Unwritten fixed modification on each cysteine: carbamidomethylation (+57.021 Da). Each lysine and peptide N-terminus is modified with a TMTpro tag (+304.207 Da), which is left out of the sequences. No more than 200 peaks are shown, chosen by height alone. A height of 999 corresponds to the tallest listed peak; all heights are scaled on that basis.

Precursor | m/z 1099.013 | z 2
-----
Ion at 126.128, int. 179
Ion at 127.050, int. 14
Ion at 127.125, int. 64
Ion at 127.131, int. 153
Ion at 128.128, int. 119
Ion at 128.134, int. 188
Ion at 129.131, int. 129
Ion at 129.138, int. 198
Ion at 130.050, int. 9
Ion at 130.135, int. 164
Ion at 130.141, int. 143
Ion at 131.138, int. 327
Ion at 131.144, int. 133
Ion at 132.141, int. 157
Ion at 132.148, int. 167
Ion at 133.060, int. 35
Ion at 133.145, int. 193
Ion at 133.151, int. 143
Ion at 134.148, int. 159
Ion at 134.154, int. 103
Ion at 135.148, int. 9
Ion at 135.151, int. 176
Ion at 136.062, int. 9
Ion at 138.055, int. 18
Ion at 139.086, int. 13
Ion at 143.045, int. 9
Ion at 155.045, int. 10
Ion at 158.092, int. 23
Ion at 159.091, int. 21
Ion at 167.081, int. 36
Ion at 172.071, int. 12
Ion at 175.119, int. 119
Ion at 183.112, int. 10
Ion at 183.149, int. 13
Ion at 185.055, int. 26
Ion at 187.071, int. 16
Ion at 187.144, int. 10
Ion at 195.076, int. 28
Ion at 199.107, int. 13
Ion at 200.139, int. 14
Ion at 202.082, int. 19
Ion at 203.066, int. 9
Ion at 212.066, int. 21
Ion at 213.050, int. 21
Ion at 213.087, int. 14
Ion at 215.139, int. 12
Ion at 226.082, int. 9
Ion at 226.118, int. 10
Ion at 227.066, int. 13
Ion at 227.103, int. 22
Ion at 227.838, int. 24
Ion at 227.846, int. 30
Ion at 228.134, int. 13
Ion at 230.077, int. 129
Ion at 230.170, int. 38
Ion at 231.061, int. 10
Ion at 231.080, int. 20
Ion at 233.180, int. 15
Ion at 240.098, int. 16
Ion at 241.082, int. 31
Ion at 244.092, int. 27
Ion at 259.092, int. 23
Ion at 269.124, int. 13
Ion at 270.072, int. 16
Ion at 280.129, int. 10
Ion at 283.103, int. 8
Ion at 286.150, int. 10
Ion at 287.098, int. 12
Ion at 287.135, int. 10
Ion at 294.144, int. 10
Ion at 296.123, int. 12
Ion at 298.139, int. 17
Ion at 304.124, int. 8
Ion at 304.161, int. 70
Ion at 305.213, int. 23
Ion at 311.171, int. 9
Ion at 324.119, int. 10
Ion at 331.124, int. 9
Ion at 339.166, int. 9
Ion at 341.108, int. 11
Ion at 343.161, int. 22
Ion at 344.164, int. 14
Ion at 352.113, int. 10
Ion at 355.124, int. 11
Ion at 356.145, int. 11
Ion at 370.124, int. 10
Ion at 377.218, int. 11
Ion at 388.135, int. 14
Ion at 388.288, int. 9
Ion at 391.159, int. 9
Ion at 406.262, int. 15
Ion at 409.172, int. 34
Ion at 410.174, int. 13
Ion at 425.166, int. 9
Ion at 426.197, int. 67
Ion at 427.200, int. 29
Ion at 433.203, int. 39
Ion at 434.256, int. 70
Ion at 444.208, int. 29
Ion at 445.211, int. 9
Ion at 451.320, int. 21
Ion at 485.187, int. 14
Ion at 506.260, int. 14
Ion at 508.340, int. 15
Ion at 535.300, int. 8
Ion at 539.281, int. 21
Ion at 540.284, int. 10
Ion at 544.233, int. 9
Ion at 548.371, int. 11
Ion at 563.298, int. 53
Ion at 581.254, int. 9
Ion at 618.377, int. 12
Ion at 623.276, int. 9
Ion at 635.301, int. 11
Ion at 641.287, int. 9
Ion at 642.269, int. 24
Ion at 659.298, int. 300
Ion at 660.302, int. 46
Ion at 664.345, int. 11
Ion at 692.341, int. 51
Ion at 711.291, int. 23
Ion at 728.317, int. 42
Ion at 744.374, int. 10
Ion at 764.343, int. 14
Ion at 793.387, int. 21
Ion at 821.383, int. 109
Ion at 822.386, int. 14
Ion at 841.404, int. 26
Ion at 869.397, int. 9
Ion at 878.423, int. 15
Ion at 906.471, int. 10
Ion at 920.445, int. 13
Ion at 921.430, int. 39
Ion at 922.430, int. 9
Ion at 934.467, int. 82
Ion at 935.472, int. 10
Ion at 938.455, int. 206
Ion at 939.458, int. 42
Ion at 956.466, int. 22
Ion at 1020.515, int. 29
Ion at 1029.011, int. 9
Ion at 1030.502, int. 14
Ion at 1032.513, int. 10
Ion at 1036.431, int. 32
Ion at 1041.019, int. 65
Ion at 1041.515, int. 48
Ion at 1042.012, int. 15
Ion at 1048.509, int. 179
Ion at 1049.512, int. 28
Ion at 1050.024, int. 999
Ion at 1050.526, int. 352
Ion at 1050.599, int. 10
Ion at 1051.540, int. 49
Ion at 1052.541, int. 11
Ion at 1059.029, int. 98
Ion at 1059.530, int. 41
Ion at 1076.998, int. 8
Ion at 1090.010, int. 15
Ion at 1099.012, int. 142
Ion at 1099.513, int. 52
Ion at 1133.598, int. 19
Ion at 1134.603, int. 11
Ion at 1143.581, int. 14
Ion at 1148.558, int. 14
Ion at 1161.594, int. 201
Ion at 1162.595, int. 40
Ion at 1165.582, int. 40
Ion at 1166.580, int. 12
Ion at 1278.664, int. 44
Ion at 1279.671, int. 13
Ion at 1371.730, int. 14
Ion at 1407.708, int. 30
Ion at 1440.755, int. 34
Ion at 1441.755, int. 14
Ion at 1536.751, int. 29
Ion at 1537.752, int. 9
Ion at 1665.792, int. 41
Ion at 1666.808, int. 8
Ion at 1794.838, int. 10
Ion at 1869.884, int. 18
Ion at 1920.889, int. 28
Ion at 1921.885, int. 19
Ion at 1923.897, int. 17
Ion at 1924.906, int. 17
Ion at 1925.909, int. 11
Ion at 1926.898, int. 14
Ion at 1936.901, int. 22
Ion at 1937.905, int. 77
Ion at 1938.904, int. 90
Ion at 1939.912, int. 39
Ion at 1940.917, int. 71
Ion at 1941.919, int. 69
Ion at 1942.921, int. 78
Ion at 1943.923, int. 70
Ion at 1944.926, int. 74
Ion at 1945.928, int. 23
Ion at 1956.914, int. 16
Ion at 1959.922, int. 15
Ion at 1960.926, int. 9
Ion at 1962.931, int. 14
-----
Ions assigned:
1050.024 → precursor-H3PO4 2+
1050.526 → precursor-H3PO4 2+ M+1
131.138 → tag reporter
659.298 → y5
938.455 → y8-H3PO4
1161.594 → b7
129.138 → tag reporter
133.145 → tag reporter
128.134 → tag reporter
126.128 → tag reporter
1048.509 → b6
135.151 → tag reporter
132.148 → tag reporter
130.135 → tag reporter
134.148 → tag reporter
132.141 → tag reporter
127.131 → tag reporter
133.151 → tag reporter
130.141 → tag reporter
1099.012 → precursor 2+
131.144 → tag reporter
129.131 → tag reporter
128.128 → tag reporter
175.119 → y1
821.383 → b4
134.154 → tag reporter
934.467 → b5
304.161 → y2
434.256 → b1
127.125 → tag reporter
563.298 → b2
1099.513 → precursor 2+ M+1
692.341 → b3
660.302 → y5 M+1
1278.664 → y11-H3PO4
728.317 → y6-H3PO4
939.458 → y8-H3PO4 M+1
1665.792 → y14-H3PO4
1165.582 → y10-H3PO4
1162.595 → b7 M+1
433.203 → y3
1440.755 → b10-H3PO4
1036.431 → y8
241.082 → internal EE-H2O
1407.708 → y12-H3PO4
1020.515 → a6
1536.751 → y13-H3PO4
1049.512 → b6 M+1
841.404 → y7-H3PO4
642.269 → y5-NH3
259.092 → internal EE
158.092 → y1-NH3
305.213 → cleaved tag
227.103 → internal PE
793.387 → a4
1133.598 → a7
406.262 → a1
1090.010 → precursor-H2O 2+
1143.581 → b7-H2O
822.386 → b4 M+1
1371.730 → b9
200.139 → internal LN-CO
388.135 → internal EEE
1030.502 → b6-H2O
1441.755 → b10-H3PO4 M+1
485.187 → internal PEEE
1279.671 → y11-H3PO4 M+1
228.134 → internal LN
199.107 → internal PE-CO
1166.580 → y10-H3PO4 M+1
1134.603 → a7 M+1
664.345 → a3
356.145 → internal PEE
935.472 → b5 M+1
287.135 → y2-NH3
370.124 → internal EEE-H2O
906.471 → a5
286.150 → y2-H2O
641.287 → y5-H2O
1537.752 → y13-H3PO4 M+1
623.276 → y10-H2O 2+
135.148 → tag reporter
544.233 → y4-H2O
535.300 → a2
1666.808 → y14-H3PO4 M+1
Peptide matches:
#1 EEEELNLPIS[Phospho]PEEER (secure, 99%)
Elemental formula: C84[13C]7H147N20[15N]2O38P; Share of listed intensity explained: 73%; Bond coverage: 12 of 14; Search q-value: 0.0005; Neutral mass: 2196.011 Da

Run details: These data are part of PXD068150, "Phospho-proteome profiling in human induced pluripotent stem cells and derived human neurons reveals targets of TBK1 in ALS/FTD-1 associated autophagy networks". Sample source (organism): Homo sapiens. Recorded for this sample: method: TMTpro 18-plex, Orbitrap HCD MS2. Proteins were subjected to digestion with trypsin. The experiment used HCD for fragmentation.